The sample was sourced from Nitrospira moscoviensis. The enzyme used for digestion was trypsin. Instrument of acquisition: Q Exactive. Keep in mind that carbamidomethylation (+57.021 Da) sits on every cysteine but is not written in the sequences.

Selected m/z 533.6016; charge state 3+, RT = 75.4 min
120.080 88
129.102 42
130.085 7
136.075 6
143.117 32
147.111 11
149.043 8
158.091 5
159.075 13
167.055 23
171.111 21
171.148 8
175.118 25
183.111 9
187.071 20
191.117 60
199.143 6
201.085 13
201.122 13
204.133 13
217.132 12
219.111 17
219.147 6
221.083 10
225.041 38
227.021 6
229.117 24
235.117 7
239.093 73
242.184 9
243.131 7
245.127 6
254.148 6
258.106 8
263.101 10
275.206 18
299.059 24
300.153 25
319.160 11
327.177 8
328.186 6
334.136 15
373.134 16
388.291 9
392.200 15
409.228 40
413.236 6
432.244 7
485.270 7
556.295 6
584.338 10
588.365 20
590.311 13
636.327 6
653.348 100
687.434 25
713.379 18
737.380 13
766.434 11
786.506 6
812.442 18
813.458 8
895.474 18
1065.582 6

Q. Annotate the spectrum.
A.
653.35	y5
120.08	immonium F
191.12	a2
409.23	y3
175.12	y1
300.15	internal-EGI
895.47	y7
219.11	b2
373.13	internal-DAEG
392.20	y3-NH3
334.14	b3
766.43	y6
327.18	y5(2+)
258.11	internal-AEG
556.30	y4
1065.58	y9
636.33	y5-NH3
413.24	internal-GIEI
158.09	y1-NH3

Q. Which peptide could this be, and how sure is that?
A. AFDAEGIEIPFPHR (prob. 0.99)
Likely also present: GIDKAVEVVVAELKK [z=3] - y1 147.11, b2 171.11, y2 275.21, y3 388.29, b5 485.27, b6 584.34, y5 588.37, y6 687.43, b7 713.38, y7 786.51, b8 812.44